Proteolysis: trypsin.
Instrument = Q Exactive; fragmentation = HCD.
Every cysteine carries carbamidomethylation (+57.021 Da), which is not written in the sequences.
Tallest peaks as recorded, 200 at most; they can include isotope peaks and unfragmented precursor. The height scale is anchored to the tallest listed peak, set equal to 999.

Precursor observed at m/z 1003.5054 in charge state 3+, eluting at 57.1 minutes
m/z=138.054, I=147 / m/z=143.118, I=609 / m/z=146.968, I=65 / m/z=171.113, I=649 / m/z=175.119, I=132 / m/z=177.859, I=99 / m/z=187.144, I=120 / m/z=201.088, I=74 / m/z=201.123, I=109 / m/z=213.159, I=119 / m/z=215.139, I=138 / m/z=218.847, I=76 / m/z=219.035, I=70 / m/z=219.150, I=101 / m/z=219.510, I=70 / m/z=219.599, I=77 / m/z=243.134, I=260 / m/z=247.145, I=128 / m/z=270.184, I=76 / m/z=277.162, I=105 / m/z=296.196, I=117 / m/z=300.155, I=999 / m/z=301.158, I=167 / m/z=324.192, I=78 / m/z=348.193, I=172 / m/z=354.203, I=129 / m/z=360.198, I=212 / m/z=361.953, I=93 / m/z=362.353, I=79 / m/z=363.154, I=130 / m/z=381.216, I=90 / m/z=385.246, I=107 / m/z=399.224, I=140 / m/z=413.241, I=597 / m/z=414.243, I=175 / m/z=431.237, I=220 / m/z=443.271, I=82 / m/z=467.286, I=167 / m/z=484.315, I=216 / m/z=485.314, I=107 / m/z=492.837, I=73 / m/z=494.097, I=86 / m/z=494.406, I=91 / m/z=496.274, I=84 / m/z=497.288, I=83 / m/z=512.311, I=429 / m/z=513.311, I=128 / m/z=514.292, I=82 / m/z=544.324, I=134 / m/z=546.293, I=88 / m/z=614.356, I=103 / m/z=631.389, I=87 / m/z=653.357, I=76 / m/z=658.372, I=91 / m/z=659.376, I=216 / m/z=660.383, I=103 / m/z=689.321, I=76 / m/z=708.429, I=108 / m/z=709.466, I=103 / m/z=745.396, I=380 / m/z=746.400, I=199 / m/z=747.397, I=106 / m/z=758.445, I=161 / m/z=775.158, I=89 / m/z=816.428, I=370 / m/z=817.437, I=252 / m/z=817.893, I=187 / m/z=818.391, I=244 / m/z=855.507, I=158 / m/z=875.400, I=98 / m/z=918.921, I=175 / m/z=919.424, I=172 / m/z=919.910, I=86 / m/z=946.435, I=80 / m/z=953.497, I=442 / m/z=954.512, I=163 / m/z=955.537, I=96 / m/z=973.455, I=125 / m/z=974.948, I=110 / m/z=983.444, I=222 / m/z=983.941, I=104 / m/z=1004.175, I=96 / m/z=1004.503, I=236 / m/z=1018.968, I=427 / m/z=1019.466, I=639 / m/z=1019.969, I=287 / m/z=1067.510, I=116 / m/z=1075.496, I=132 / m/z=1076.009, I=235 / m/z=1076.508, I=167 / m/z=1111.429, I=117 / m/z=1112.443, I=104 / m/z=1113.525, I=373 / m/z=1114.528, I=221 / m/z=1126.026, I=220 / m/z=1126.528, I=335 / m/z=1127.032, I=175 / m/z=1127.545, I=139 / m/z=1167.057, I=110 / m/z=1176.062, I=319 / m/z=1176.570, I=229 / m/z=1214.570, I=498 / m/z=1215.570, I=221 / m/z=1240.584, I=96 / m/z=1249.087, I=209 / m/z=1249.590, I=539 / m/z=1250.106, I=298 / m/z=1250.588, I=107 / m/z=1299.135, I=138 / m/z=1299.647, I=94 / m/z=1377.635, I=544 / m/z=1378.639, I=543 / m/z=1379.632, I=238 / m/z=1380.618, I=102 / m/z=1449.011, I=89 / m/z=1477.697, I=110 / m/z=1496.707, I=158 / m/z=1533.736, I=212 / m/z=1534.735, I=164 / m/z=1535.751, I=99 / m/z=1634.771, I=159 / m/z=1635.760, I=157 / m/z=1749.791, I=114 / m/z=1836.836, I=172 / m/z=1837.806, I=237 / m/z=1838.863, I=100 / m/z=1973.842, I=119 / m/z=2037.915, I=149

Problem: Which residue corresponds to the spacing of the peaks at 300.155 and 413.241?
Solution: A gap of 113.086 fits leucine or isoleucine (L/I), residue mass 113.084.

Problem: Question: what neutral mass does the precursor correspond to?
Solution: By the relation M = (m/z − 1.00728) × 3, M is 3007.494 Da.

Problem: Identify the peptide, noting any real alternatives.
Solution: GLELVFVTIAESDTGVYTCHASNLAGQR, probability 0.99

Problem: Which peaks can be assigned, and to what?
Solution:
a(2) 143.118
b(2) 171.113
y(1) 175.119
internal TI-CO 187.144
internal AE 201.088
internal VT 201.123
internal LV 213.159
internal TI 215.139
internal VF-CO 219.150
internal LE 243.134
internal VF 247.145
b(3) 300.155
b(3) isotope 301.158
internal FVT 348.193
y(3) 360.198
a(4) 385.246
b(4) 413.241
b(4) isotope 414.243
y(4) 431.237
a(5) 484.315
b(5) 512.311
b(5) isotope 513.311
y(5) 544.324
y(6) 658.372
b(6) 659.376
b(6) isotope 660.383
y(12)²⁺ 689.321
y(7) 745.396
y(7) isotope 746.400
y(7) 2nd isotope 747.397
b(7) 758.445
y(8) 816.428
y(8) isotope 817.437
y(15)²⁺ 817.893
y(15)²⁺ isotope 818.391
y(16)²⁺ 875.400
y(17)²⁺ 918.921
y(17)²⁺ isotope 919.424
y(9) 953.497
y(18)²⁺ 983.444
y(18)²⁺ isotope 983.941
y(19)²⁺ 1018.968
y(19)²⁺ isotope 1019.466
y(19)²⁺ 2nd isotope 1019.969
y(20)²⁺ 1075.496
y(10) 1113.525
y(10) isotope 1114.528
y(21)²⁺ 1126.026
y(21)²⁺ isotope 1126.528
y(21)²⁺ 2nd isotope 1127.032
b(22)-H2O²⁺ 1167.057
b(22)²⁺ 1176.062
b(22)²⁺ isotope 1176.570
y(11) 1214.570
y(11) isotope 1215.570
y(23)-NH3²⁺ 1240.584
y(23)²⁺ 1249.087
y(23)²⁺ isotope 1249.590
y(12) 1377.635
y(12) isotope 1378.639
y(12) 2nd isotope 1379.632
y(14) 1533.736
y(14) isotope 1534.735
y(14) 2nd isotope 1535.751
y(15) 1634.771
y(16) 1749.791
y(17) 1836.836

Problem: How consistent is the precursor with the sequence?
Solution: The calculated m/z is 1003.4976, so the error is +7.8 ppm.